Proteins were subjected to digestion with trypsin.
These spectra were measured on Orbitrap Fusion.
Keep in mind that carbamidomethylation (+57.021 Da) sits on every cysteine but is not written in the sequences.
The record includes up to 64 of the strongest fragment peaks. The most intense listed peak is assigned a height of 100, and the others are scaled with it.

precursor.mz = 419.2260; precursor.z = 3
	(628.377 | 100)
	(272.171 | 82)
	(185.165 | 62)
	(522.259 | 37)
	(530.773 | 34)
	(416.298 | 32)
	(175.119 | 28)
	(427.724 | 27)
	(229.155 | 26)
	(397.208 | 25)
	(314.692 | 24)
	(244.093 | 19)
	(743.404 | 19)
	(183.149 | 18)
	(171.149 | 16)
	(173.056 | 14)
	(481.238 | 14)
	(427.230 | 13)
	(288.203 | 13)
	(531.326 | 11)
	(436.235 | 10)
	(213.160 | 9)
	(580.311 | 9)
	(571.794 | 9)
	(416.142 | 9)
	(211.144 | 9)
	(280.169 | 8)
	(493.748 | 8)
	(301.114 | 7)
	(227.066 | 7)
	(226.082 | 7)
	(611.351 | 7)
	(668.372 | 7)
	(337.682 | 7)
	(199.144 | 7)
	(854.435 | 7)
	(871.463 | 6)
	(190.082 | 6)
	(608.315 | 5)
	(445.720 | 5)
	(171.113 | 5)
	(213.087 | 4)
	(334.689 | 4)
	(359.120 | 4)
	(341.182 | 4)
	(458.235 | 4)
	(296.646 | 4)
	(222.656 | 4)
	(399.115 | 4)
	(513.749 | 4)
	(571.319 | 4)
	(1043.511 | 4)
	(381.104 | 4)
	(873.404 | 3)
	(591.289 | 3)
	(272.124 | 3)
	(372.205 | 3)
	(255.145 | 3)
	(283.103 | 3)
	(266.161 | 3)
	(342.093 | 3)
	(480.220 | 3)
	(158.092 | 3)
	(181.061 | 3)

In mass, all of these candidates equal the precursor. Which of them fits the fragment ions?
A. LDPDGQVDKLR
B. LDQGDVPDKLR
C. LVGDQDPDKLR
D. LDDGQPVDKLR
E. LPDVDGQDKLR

C

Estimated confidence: high, 99%
Ions assigned: y(1) +R 175.119; y(2) +L 288.203; y(3) +K 416.298; y(4) +D 531.326; y(5) +P 628.377; y(5)++ 314.692; y(6) +D 743.404; y(6)++ 372.205; y(7) +Q 871.463; y(7)++ 436.235; y(8)++ +D 493.748; y(9) +G 1043.511; y(9)++ 522.259; y(10)++ +V 571.794; b(2) +LV 213.160; y(1)-NH3 158.092; y(5)-NH3 611.351; y(7)-NH3 854.435; y(7)-H2O++ 427.230; y(7)-NH3++ 427.724; y(9)-NH3++ 513.749; a(2) 185.165; internal-GD 173.056; internal-DP 213.087; internal-DQ 244.093; internal-VGD 272.124; internal-GDQ 301.114; internal-PDK 341.182; internal-DQD 359.120; internal-GDQD 416.142